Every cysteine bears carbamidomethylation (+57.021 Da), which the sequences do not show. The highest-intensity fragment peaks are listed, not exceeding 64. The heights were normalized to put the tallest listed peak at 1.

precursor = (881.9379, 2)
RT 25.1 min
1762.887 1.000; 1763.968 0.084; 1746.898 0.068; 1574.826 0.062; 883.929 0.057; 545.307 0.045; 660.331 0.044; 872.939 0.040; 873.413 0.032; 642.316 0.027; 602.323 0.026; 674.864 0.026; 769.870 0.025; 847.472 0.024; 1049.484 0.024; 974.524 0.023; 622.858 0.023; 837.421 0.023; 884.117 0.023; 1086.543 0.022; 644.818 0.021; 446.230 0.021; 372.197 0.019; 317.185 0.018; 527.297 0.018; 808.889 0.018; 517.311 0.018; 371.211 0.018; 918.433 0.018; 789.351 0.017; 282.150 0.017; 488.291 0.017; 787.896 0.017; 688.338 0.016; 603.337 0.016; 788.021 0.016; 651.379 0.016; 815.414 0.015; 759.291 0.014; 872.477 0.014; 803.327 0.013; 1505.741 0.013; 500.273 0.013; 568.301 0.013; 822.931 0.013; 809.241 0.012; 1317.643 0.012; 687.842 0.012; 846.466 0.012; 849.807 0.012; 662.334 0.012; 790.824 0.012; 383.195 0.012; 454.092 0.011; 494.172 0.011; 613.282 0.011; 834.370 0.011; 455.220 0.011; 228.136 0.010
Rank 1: STKEVDEQMINVQNK
Confidence in the match: uncertain
Next best: STKEVDEQMLNVQNK [uncertain]
Mass alone cannot separate the I and L versions.
Precursor neutral mass: 1761.861 Da
Peak identities (first sequence):
mz,ion
317.185,b3
371.211,y3-H2O
372.197,y3-NH3
446.230,b4
488.291,y4
527.297,b5-H2O
545.307,b5
602.323,y5
642.316,b6-H2O
660.331,b6
687.842,b12^2
688.338,b12^2+i
787.896,y13^2
789.351,b7
808.889,b14^2
846.466,y7
872.939,parent-H2O^2
873.413,parent-NH3^2
974.524,y8
1086.543,y9-NH3
1317.643,y11
1574.826,y13
1762.887,parent

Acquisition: The sample material stems from Arabidopsis thaliana. Digestion was done with trypsin. Fragmentation by CID; spectra measured on timsTOF Pro.